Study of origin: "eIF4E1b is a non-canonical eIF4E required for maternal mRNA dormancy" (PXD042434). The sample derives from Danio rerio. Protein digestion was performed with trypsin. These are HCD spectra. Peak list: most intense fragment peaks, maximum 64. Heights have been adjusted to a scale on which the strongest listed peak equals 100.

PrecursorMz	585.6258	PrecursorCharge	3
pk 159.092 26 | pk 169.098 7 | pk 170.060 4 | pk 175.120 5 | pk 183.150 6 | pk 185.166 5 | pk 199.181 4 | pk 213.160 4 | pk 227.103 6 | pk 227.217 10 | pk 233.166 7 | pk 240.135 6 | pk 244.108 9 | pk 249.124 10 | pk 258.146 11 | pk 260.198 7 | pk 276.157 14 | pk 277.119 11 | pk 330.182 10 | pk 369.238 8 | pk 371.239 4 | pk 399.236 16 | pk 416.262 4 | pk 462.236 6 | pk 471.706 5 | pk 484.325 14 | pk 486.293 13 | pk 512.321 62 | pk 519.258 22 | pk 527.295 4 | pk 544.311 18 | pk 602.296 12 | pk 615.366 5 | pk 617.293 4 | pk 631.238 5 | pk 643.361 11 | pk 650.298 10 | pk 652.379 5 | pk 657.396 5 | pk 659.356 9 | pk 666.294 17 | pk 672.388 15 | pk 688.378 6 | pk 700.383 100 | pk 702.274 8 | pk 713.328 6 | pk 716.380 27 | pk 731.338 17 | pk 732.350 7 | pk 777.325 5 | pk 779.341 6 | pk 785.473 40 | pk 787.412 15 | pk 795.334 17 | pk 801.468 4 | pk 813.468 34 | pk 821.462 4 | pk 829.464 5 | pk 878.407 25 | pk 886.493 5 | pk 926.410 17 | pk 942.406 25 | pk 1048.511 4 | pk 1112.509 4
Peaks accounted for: 159.09 imm. W | 244.11 int(GW) | 249.12 int(FE-CO) | 258.15 y2-H2O | 276.16 y2 | 277.12 int(FE) | 371.24 a3 | 399.24 b3 | 462.24 y3 | 471.71 y7²⁺ | 484.33 a4 | 512.32 b4 | 519.26 y4 | 602.30 y5-CH4SO | 615.37 a5 | 643.36 b5 | 666.29 y5 | 672.39 a6 | 700.38 b6 | 731.34 y6-CH4SO | 777.33 y6-H2O | 785.47 a7 | 795.33 y6 | 813.47 b7 | 878.41 y7-CH4SO | 942.41 y7 | 1048.51 y9-CH4SO | 1112.51 y9
Match: RELLMGIFEM[Oxidation]GWEK 0.99
Matched intensity: 66%; Backbone bonds with an ion: 10 of 13; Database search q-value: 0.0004; Measured neutral mass: 1753.856 Da; Order taken from the database: R1-L3, E13-K14